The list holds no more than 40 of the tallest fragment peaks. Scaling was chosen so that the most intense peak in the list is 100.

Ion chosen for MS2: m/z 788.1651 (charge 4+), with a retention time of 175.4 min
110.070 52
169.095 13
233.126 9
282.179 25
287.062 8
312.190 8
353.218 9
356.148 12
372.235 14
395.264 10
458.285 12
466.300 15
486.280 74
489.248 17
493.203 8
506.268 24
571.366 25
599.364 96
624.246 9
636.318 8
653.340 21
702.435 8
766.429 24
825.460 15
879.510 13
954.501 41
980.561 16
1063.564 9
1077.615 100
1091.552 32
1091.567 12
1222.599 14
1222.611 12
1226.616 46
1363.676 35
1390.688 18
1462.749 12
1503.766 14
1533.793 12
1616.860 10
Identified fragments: y4 at 506.268, y5 at 653.340, y6 at 766.429, y7 at 879.510, y8 at 980.561, y9 at 1077.615, y10 at 1226.616, y11 at 1363.676, y12 at 1462.749, y13 at 1533.793, b2 at 372.235, b3 at 486.280, b4 at 599.364, b6 at 825.460, b7 at 954.501, b8 at 1091.567, b9 at 1222.599, b11 at 1390.688, b12 at 1503.766, b13 at 1616.860, y4-17 at 489.248, y5-17 at 636.318, a3 at 458.285, a4 at 571.366, a8 at 1063.564, internal-PAL at 282.179, internal-HC[Methylthio] at 287.062, internal-PTI at 312.190, internal-PEE at 356.148, internal-PALL at 395.264, internal-PALLA at 466.300, internal-PEEH at 493.203, internal-PEEHM at 624.246, immonium H at 110.070
Suggested sequence: [iTRAQ4plex]-VQNIPEEHMPALLAVHC[Methylthio]PTILFPYAR, probability 0.99
Theoretical neutral mass: 3148.6146 Da
Precursor mass error: +5.3 ppm
Intensity explained: 91%
Cleavages seen: 19 of 25
From protein: Protein-export protein SecB (secB, B5EKH2)
Protein positions: 85-110
Protein's organism: Acidithiobacillus ferrooxidans
Measured neutral mass: 3148.631 Da

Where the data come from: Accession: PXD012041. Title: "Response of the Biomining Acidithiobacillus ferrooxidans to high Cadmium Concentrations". Sample species: Acidithiobacillus ferrooxidans ATCC 53993. Sample conditions: strain: ATCC 53993; material: cells; itraq mix: control (114), adapted to 100 mM CdSO4 (115), 60 min shock in 75 mM CdSO4 (116). The protease here was trypsin. The data come from TripleTOF 5600.